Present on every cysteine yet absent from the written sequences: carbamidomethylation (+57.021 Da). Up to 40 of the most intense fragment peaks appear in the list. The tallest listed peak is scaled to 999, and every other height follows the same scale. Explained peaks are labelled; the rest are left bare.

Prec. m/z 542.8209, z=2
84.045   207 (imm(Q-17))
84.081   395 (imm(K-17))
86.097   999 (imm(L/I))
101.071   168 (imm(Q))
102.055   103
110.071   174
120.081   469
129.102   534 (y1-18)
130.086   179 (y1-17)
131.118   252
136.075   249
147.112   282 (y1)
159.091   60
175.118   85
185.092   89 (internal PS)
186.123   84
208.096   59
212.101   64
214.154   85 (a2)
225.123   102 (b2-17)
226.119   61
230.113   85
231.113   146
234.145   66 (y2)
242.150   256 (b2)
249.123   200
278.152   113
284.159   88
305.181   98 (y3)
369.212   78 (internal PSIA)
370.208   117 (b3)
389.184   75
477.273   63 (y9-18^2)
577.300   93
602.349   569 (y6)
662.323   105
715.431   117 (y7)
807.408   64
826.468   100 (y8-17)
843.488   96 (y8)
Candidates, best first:
* LQQIPSIASK: secure, 99%
Mods: none
Calculated mass: 1083.6288 Da
Share of listed intensity explained: 64%
Bonds covered: 6 of 9
Protein: Large ribosomal subunit protein mL39 (MEDL_63005, A0A8S3V1X5)
Residues: 287-296
Protein's organism: Mytilus edulis
Residues whose order the peaks leave open: L1-Q2, P5-I7

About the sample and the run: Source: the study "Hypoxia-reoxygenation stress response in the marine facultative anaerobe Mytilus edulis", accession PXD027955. Biological source: Mytilus edulis. Conditions of this sample: material: digestive gland mitochondria; extract: phosphoprotein enrichment; treatment: hypoxia-reoxygenation (10 min anoxia, 15 min reoxygenation). Peptides were produced with trypsin as the protease. MS/MS acquired on Q Exactive.